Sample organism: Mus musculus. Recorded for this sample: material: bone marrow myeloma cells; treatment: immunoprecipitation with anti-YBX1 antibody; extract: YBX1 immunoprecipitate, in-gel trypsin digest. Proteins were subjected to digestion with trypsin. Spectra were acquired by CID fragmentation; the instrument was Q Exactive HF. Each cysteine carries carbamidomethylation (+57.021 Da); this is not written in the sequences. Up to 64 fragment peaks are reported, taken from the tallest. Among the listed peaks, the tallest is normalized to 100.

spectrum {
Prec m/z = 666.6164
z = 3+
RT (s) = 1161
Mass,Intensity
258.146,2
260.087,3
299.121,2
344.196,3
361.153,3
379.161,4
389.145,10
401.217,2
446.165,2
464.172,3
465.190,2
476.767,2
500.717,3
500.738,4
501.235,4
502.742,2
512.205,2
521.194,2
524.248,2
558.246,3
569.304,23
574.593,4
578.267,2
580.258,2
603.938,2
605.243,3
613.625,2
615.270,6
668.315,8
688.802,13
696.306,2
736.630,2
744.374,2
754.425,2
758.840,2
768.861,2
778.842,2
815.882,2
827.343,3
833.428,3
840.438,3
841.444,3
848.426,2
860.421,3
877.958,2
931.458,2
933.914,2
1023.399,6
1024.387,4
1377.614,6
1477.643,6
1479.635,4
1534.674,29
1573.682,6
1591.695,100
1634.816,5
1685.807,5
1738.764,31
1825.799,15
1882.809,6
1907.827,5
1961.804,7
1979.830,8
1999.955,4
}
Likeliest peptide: N(deam)GSFGGTFNDCRDPAPER (prob. 0.98)
Calculated monoisotopic mass: 1996.8334 Da
Error: -3.0 ppm
Share of listed intensity explained: 67%
Protein's organism: Mus musculus
Measured neutral mass: 1996.827 Da
Labelled peaks: 1591.695: y14 | 1738.764: y15 | 1534.674: y13 | 569.304: y5 | 1825.799: y16 | 688.802: y11++ | 389.145: b4-H2O | 615.270: y10++ | 1882.809: y17 | 1477.643: y12 | 1573.682: y14-H2O | 501.235: y8++ iso1 | 500.738: y8++ | 464.172: b5 | 558.246: y9++ | 840.438: y7 | 260.087: b3 | 758.840: y13-H2O++ | 580.258: y15+++ | 446.165: b5-H2O | 521.194: b6 | 401.217: y3